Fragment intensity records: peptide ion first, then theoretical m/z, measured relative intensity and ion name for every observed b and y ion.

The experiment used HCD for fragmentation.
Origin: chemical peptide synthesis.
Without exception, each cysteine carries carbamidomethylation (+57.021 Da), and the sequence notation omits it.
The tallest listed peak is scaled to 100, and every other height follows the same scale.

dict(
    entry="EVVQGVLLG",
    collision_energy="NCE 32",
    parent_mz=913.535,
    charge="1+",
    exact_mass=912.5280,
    mz=[189.123,229.118,302.207,328.187,456.245,458.297,513.267,586.356,612.335,725.419,838.503],
    RelativeIntensity=[5,45,3,25,13,3,100,4,56,25,3],
    ion=["y2","b2","y3","b3","b4","y5","b5","y6","b6","b7","b8"]
)

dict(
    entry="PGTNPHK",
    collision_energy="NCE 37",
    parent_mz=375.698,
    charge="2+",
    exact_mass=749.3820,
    mz=[147.113,155.081,256.129,284.172,370.172,381.224,467.225,495.267,596.315,653.337],
    RelativeIntensity=[44,43,10,53,42,100,11,5,9,40],
    ion=["y1","b2","b3","y2","b4","y3","b5","y4","y5","y6"]
)

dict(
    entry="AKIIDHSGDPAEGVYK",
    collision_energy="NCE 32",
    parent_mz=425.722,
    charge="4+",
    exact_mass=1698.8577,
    mz=[147.113,200.139,205.126,233.637,310.176,313.223,339.700,382.203,383.216,409.245,411.727,426.307,466.266,469.241,517.767,541.334,553.285,595.309,666.346,678.393,822.447,878.425,937.474],
    RelativeIntensity=[35,23,1,2,62,8,2,2,2,7,3,3,42,100,16,2,9,39,3,3,2,2,17],
    ion=["y1","b2","y3^2","y4^2","y2","b3","b6^2","y7^2","b7^2","y3","b8^2","b4","y4","b9^2","b10^2","b5","b11^2","y5","y6","b6","b8","y8","b9"]
)

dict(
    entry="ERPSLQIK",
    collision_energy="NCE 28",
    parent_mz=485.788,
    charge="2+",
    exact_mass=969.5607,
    mz=[147.113,260.197,286.151,343.216,356.193,412.735,421.266,583.320,685.424,711.378,824.462],
    RelativeIntensity=[53,32,16,5,26,11,63,26,32,100,58],
    ion=["y1","y2","b2","y6^2","b6^2","b7^2","y7^2","b5","y6","b6","b7"]
)

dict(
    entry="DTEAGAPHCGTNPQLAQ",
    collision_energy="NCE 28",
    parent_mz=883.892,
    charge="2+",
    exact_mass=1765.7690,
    mz=[147.076,217.082,218.114,331.198,346.124,417.162,459.256,474.183,545.220,556.309,606.241,611.785,642.273,647.304,654.767,670.352,711.333,718.797,775.339,775.854,779.332,810.857,939.362,988.452,996.384,1097.432,1125.511,1211.475,1222.563,1293.600,1308.527,1350.622,1436.586,1549.670],
    RelativeIntensity=[91,16,100,31,26,22,4,16,30,76,14,5,1,1,21,4,4,70,71,29,11,25,8,2,5,14,3,89,25,3,2,6,12,3],
    ion=["y1","b2","y2","y3","b3","b4","y4","b5","b6","y5","b12^2","y11^2","b7","y12^2","b13^2","y6","y14^2","b14^2","b15^2","y15^2","b8","b16^2","b9","y9","b10","b11","y10","b12","y11","y12","b13","y13","b14","b15"]
)

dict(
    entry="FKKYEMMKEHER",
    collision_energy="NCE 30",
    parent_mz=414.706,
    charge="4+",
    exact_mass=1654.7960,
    mz=[175.119,221.114,276.171,284.168,285.635,304.162,349.683,414.210,415.203,441.220,460.885,480.723,503.583,545.244,570.263,626.776,690.824,698.358,829.398,960.439],
    RelativeIntensity=[33,19,5,3,3,21,23,3,100,47,23,42,57,18,48,46,24,29,13,6],
    ion=["y1","y3^2","b2","b4^2","y4^2","y2","y5^2","b6^2","y6^2","y3","y10^3","y7^2","y11^3","y8^2","y4","y9^2","y10^2","y5","y6","y7"]
)

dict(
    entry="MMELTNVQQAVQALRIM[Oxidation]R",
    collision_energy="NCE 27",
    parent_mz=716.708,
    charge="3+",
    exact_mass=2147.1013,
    mz=[175.119,263.088,392.131,501.797,505.215,537.316,601.345,606.263,665.375,714.909,771.930,819.374,822.454,878.996,903.519,943.517,1009.038],
    RelativeIntensity=[2,32,33,2,6,4,7,3,36,16,38,4,82,54,1,100,22],
    ion=["y1","b2","b3","y8^2","b4","y9^2","y10^2","b5","y11^2","y12^2","y13^2","b7","y14^2","y15^2","y7","y16^2","y17^2"]
)

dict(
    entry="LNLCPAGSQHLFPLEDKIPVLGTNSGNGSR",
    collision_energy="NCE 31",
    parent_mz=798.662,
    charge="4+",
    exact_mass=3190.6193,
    mz=[175.119,228.134,341.218,481.736,490.237,501.249,539.759,577.269,579.797,596.301,636.339,669.835,700.386,792.359,839.424,849.381,865.449,897.800,927.489,951.143,962.465,1001.024,1057.566,1061.533,1078.510,1126.095,1158.586,1271.670,1338.662,1346.196],
    RelativeIntensity=[4,85,39,2,5,6,2,7,24,1,4,1,2,7,12,31,2,6,7,2,24,3,1,5,2,1,100,6,2,2],
    ion=["y1","b2","b3","y10^2","y5","b4","b10^2","y6","y12^2","b11^2","y13^2","b12^2","y14^2","y8","b15^2","y9","y25^3","y26^3","y18^2","y27^3","y10","y19^2","y20^2","y11","b10","y21^2","y12","y13","b12","y26^2"]
)

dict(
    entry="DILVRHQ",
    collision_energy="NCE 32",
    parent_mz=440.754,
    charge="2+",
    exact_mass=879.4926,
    mz=[147.076,229.118,284.135,326.698,342.202,383.240,440.236,539.305,597.372,652.389,734.431],
    RelativeIntensity=[12,24,12,14,5,4,22,55,9,100,4],
    ion=["y1","b2","y2","y5^2","b3","y6^2","y3","y4","b5","y5","b6"]
)

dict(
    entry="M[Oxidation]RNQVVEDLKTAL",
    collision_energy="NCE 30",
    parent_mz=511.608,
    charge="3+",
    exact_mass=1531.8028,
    mz=[132.102,273.626,323.160,372.695,418.187,432.282,545.366,546.245,645.314,660.393,701.361,744.382,789.435,888.504,988.452,1101.536],
    RelativeIntensity=[11,50,35,3,8,22,18,100,90,27,5,20,51,31,5,3],
    ion=["y1","b4^2","b5^2","b6^2","b3","y4","y5","b4","b5","y6","b12^2","b6","y7","y8","b8","b9"]
)

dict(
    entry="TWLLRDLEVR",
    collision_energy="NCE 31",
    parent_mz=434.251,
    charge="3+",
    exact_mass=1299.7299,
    mz=[175.119,274.187,288.134,394.225,403.230,450.767,507.309,516.314,600.348,631.341],
    RelativeIntensity=[9,28,10,3,2,17,100,6,29,5],
    ion=["y1","y2","b2","y6^2","y3","y7^2","y8^2","y4","y9^2","y5"]
)

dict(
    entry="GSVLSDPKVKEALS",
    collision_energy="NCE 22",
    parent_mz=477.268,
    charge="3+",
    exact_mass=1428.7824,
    mz=[106.050,145.061,244.129,357.213,436.266,493.779,537.295,559.272,593.838,643.372,646.377],
    RelativeIntensity=[2,10,7,6,86,2,37,2,100,50,2],
    ion=["y1","b2","b3","b4","y8^2","y9^2","y10^2","b6","y11^2","y12^2","y6"]
)

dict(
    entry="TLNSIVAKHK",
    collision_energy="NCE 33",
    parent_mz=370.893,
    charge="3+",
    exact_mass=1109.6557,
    mz=[147.113,215.139,242.156,284.172,291.690,329.182,348.232,391.748,412.267,416.214,448.769,483.304,505.311,582.372,628.366,695.456,782.488,896.531],
    RelativeIntensity=[28,24,4,100,6,5,4,8,20,7,8,52,1,71,2,17,13,3],
    ion=["y1","b2","y4^2","y2","y5^2","b3","y6^2","y7^2","y3","b4","y8^2","y4","y9^2","y5","b6","y6","y7","y8"]
)